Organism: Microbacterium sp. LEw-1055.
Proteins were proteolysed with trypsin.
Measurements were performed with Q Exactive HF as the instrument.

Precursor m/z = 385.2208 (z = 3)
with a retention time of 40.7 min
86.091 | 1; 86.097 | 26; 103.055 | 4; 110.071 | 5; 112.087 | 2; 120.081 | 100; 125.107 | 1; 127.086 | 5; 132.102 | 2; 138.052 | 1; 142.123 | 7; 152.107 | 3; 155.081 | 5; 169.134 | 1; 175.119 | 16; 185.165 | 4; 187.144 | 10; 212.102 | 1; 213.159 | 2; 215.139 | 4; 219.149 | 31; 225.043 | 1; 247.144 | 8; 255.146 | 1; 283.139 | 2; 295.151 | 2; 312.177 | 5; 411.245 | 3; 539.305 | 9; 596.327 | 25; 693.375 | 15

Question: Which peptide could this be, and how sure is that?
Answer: FVLTPGGAVHR (confidence 99%)

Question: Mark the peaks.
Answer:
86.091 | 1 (?); 86.097 | 26 (imm(L/I)); 103.055 | 4 (?); 110.071 | 5 (imm(H)); 112.087 | 2 (imm(R-17)); 120.081 | 100 (imm(F)); 125.107 | 1 (?); 127.086 | 5 (internal PG-28); 132.102 | 2 (?); 138.052 | 1 (?); 142.123 | 7 (?); 152.107 | 3 (?); 155.081 | 5 (internal PG); 169.134 | 1 (?); 175.119 | 16 (y_1); 185.165 | 4 (internal VL-28); 187.144 | 10 (internal LT-28); 212.102 | 1 (internal PGG); 213.159 | 2 (internal VL); 215.139 | 4 (internal LT); 219.149 | 31 (a_2); 225.043 | 1 (?); 247.144 | 8 (b_2); 255.146 | 1 (?); 283.139 | 2 (internal PGGA); 295.151 | 2 (y_2-17); 312.177 | 5 (y_2); 411.245 | 3 (y_3); 539.305 | 9 (y_5); 596.327 | 25 (y_6); 693.375 | 15 (y_7)

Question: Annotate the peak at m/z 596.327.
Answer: m/z 596.327 represents y_6, namely the last 6 residues (GGAVHR), charge 1+.

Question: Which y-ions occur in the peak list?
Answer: y1, y2, y3, y5, y6 and y7.

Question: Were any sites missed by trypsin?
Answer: It has none.

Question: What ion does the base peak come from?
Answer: It is imm(F) at m/z 120.081: the immonium ion of phenylalanine.